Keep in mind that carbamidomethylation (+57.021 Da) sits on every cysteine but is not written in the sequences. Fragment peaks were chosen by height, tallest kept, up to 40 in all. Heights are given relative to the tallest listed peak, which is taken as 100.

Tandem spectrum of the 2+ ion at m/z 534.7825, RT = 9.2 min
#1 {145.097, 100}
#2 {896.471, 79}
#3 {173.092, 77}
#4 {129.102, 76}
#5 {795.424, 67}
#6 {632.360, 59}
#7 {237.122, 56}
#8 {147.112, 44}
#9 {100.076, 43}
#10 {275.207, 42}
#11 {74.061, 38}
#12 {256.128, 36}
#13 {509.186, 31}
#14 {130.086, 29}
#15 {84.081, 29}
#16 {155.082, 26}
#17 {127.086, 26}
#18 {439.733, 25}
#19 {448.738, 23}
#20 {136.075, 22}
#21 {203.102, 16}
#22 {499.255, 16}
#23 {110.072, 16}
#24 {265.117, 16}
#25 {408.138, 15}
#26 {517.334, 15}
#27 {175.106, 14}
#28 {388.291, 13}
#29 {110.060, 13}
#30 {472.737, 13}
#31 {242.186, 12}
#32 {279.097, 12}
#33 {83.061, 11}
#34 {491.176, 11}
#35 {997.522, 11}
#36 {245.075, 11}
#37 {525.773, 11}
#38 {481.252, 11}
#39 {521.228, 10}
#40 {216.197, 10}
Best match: ATTYDEIKK
Confidence: 99%
Chemical formula: C47H77N11O17
Calculated monoisotopic mass: 1067.5499 Da
Bonds covered: 8 of 8
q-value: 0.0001
Protein's organism: Aspergillus brasiliensis
Measured neutral mass: 1067.550 Da
Stretches of unproven order: none
Fragment assignments: 74.06 [imm(T)], 84.08 [imm(K-NH3)], 129.10 [y1-H2O], 130.09 [y1-NH3], 136.08 [imm(Y)], 145.10 [a2], 147.11 [y1], 155.08 [b2-H2O], 173.09 [b2], 175.11 [int(TT-CO)], 203.10 [int(TT)], 237.12 [int(TY-CO)], 242.19 [int(IK)], 245.08 [int(DE)], 256.13 [b3-H2O], 265.12 [int(TY)], 275.21 [y2], 279.10 [int(YD)], 388.29 [y3], 408.14 [int(YDE)], 439.73 [y7-H2O^2], 448.74 [y7^2], 509.19 [int(TYDE)], 517.33 [y4], 525.77 [precursor-H2O^2], 632.36 [y5], 795.42 [y6], 896.47 [y7], 997.52 [y8]

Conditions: Sample source (organism): Aspergillus brasiliensis CBS 101740. Sample conditions: strain: CBS 101740; material: conidia; treatment: pulsed light; dose: 1.24 J/cm2. Protease for the digest: trypsin. Mass spectrometer used: Q Exactive HF.